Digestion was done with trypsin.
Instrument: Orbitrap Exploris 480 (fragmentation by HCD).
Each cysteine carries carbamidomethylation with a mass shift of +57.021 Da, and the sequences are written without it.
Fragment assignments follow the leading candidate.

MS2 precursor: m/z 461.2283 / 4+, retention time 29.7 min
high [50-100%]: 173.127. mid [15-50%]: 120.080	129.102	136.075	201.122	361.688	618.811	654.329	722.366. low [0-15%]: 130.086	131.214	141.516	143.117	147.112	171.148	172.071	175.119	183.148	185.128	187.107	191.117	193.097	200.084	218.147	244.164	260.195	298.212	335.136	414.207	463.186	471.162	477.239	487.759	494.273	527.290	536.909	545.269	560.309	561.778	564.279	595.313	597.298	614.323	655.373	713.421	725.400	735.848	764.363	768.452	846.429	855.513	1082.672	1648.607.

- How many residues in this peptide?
  A total of 16 residues.

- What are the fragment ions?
  175.12 y1 +R, 494.27 y4 +FTA, 595.31 y5 +T, 846.43 y7 +NH, 487.76 y8²⁺ +K, 545.27 y9²⁺ +D, 618.81 y10²⁺ +F, 654.33 y11²⁺ +A, 735.85 y12²⁺ +Y, 764.36 y13²⁺ +G, 201.12 b2 +SL, 477.24 y4-NH3, 173.13 a2, 172.07 int(NG), 120.08 immonium F, 136.08 immonium Y

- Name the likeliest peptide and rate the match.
  SLNGYAFDKNHTFTAR, probability 99%

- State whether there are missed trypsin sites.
  1, namely after K9.

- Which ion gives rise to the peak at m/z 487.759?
  You are looking at y8²⁺ at m/z 487.759, which corresponds to the last 8 residues (KNHTFTAR), charge 2+.